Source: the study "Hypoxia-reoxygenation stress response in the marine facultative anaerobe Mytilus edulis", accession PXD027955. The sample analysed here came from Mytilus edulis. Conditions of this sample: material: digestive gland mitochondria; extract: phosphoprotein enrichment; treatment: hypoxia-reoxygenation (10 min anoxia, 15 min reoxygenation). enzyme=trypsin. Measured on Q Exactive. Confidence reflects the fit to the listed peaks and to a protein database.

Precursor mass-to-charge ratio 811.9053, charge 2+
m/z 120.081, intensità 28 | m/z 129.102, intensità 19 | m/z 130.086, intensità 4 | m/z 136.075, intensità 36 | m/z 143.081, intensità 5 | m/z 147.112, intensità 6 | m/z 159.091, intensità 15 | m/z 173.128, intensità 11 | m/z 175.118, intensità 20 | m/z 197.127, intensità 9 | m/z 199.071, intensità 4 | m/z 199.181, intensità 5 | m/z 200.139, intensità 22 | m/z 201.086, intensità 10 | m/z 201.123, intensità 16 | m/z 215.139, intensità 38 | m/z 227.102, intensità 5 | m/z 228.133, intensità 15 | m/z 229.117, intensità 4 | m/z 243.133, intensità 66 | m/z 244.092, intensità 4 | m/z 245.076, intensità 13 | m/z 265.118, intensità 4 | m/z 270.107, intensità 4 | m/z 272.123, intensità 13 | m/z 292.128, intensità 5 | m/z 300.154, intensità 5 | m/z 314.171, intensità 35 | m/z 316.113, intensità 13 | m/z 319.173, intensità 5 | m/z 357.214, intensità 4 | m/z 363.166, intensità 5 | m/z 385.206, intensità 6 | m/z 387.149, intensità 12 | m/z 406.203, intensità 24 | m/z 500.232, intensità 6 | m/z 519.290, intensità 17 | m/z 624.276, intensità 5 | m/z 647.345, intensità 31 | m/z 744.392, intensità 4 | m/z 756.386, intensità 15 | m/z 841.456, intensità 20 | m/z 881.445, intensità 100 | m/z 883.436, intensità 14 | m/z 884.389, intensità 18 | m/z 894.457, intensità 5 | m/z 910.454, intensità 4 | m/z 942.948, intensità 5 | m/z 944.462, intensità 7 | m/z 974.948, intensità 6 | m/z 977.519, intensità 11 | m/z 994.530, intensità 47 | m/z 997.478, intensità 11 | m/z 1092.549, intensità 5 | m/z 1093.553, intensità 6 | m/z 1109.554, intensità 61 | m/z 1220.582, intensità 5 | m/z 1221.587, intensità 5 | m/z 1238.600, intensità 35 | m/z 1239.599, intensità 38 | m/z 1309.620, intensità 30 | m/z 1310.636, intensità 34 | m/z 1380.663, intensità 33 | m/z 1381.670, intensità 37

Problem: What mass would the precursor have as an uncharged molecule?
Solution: Evaluating 2 × (m/z − 1.00728) gives 1621.796 Da.

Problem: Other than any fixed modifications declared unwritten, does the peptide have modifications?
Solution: No modification to report.

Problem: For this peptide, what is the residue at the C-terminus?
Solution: R (arginine).

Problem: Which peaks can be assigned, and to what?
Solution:
136.075: imm. Y
143.081: AA internal
173.128: LS-CO internal
175.118: y1
201.086: EA internal
201.123: LS internal
215.139: a2
229.117: DI internal
243.133: b2
245.076: ED internal
272.123: EAA internal
292.128: YQ internal
300.154: DIA internal
314.171: b3
316.113: AED internal
319.173: y3
357.214: a4
363.166: AYQ internal
385.206: b4
387.149: AAED internal
406.203: y4
519.290: y5
647.345: y6
881.445: y8
994.530: y9
1109.554: y10
1220.582: y11-H2O
1221.587: y11-H2O+i
1238.600: y11
1239.599: y11+i
1309.620: y12
1380.663: y13
1381.670: y13+i

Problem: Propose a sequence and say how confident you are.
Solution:
#1 LEAAEDIAYQLSGSR (0.99)

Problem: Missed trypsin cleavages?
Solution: Zero.

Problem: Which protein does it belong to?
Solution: Prohibitin (MEDL_50108, A0A8S3U687), residues 224 to 238.

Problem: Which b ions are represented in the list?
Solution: b2, b3 and b4.

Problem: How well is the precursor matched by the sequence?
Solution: The calculated value is m/z 811.9047, and the resulting error is +0.8 ppm.